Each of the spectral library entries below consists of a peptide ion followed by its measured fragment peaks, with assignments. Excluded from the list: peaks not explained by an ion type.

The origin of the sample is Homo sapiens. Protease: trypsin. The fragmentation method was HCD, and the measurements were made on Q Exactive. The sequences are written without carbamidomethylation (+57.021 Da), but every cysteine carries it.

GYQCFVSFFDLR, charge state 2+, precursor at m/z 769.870
120.082|999 = Imm-F
136.077|431 = Imm-Y
175.120|376 = y1
193.099|303 = a2
288.206|498 = y2
650.821|163 = y10-H2O++
784.411|694 = y6
883.481|442 = y7
1030.528|402 = y8
1190.568|451 = y9
Match confidence: 0.99

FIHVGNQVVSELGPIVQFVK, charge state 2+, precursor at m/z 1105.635
393.252|272 = y3
398.222|999 = b3
497.288|314 = b4
521.312|275 = y4
620.373|273 = y5
895.481|358 = b8
975.532|707 = y18++
994.538|276 = b9
1097.087|210 = prec-NH3++
1210.609|179 = b11
1216.700|365 = y11
1315.745|291 = y12
1380.722|255 = b13
Match confidence: 0.99